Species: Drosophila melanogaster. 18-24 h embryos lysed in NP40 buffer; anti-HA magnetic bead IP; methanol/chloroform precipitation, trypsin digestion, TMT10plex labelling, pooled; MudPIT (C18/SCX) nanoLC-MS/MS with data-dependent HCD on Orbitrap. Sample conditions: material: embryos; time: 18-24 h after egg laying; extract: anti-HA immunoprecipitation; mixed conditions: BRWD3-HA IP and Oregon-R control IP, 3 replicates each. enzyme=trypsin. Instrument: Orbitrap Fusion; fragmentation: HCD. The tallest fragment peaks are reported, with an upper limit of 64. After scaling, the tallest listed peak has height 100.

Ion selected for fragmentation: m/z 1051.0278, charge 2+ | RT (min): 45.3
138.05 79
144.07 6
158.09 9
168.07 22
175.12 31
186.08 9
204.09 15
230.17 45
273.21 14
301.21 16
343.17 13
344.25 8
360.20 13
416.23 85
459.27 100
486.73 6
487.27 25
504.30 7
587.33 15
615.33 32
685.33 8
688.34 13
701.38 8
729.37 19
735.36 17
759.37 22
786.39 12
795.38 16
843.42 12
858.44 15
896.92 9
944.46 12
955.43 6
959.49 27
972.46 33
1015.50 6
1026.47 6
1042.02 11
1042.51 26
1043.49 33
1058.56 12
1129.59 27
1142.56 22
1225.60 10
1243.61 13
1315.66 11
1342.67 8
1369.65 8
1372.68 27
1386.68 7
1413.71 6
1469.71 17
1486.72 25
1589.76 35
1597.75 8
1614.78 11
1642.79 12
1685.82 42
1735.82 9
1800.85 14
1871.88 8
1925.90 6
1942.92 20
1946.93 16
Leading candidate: (+229.16)-ADAQNGGEAVTVAGGDVGGAR
Estimated confidence: 0.99
Explained intensity: 73%
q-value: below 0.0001
Precursor neutral mass: 2100.041 Da
Assigned peaks:
m/z 158.09: y_1-NH3
m/z 175.12: y_1
m/z 230.17: tag ion
m/z 273.21: a_1
m/z 301.21: b_1
m/z 343.17: y_4-NH3
m/z 360.20: y_4
m/z 416.23: b_2
m/z 459.27: y_5
m/z 487.27: b_3
m/z 587.33: a_4
m/z 615.33: b_4
m/z 688.34: y_8
m/z 701.38: a_5
m/z 729.37: b_5
m/z 759.37: y_9
m/z 786.39: b_6
m/z 843.42: b_7
m/z 858.44: y_10
m/z 944.46: a_8
m/z 955.43: b_8-NH3
m/z 959.49: y_11
m/z 972.46: b_8
m/z 1015.50: a_9
m/z 1026.47: b_9-NH3
m/z 1042.02: prec-H2O²⁺
m/z 1042.51: prec-NH3²⁺
m/z 1043.49: b_9
m/z 1058.56: y_12
m/z 1129.59: y_13
m/z 1142.56: b_10
m/z 1225.60: b_11-H2O
m/z 1243.61: b_11
m/z 1315.66: y_15
m/z 1342.67: b_12
m/z 1372.68: y_16
m/z 1413.71: b_13
m/z 1486.72: y_17
m/z 1597.75: y_18-NH3
m/z 1614.78: y_18
m/z 1642.79: b_16
m/z 1685.82: y_19
m/z 1800.85: y_20